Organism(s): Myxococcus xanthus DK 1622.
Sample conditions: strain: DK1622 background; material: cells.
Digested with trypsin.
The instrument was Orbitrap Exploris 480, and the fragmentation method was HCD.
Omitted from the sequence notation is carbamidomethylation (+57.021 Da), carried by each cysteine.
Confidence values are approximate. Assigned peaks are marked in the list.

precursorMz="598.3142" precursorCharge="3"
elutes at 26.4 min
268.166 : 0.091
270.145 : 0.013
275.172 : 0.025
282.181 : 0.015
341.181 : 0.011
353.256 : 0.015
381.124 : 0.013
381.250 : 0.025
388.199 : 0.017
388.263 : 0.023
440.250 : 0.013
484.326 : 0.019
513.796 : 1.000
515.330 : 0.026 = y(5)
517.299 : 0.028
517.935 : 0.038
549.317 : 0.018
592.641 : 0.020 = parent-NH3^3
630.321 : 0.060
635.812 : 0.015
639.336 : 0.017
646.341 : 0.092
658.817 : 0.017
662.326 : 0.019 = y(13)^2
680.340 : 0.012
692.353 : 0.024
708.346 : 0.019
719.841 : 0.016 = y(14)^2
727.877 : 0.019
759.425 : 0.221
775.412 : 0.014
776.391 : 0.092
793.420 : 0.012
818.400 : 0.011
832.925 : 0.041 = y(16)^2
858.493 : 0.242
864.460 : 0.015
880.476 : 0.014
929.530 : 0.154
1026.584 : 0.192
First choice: KLLDQGMAGDNIGALVR plus a sodium ion in place of a proton (+21.982 Da), site not determined [0.40]
Neutral mass: 1791.921 Da